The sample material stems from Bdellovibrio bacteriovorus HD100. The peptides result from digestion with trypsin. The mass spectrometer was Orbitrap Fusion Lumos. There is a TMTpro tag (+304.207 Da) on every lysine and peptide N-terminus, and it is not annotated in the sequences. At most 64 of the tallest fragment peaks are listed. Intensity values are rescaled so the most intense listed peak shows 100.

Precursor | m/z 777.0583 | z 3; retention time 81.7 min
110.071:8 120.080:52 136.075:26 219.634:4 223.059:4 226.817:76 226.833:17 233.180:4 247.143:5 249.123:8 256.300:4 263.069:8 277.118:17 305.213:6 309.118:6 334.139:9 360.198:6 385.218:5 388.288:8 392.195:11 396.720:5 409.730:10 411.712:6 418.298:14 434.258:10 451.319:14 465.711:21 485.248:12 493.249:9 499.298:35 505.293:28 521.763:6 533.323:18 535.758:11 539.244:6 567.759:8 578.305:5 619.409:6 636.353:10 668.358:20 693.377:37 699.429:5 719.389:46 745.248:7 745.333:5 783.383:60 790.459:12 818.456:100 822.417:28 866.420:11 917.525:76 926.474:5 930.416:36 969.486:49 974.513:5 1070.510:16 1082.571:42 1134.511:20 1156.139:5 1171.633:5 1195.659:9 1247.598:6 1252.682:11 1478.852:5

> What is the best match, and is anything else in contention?
  EAYDM(ox)FGIIFEGHPNLR | firm, 99%

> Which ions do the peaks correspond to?
110.071,imm. H
120.080,imm. F
136.075,imm. Y
249.123,FE-CO internal
263.069,DM(ox) internal
277.118,FE internal
305.213,whole tag
334.139,FEG internal
385.218,y3-NH3
411.712,y7 2+
434.258,b1
485.248,y8 2+
499.298,y4
505.293,b2
636.353,y5
668.358,b3
693.377,y6
783.383,b4
822.417,y7
866.420,b5-CH4SO
930.416,b5
969.486,y8
1070.510,b7-CH4SO
1082.571,y9
1134.511,b7
1195.659,y10
1247.598,b8
1252.682,y11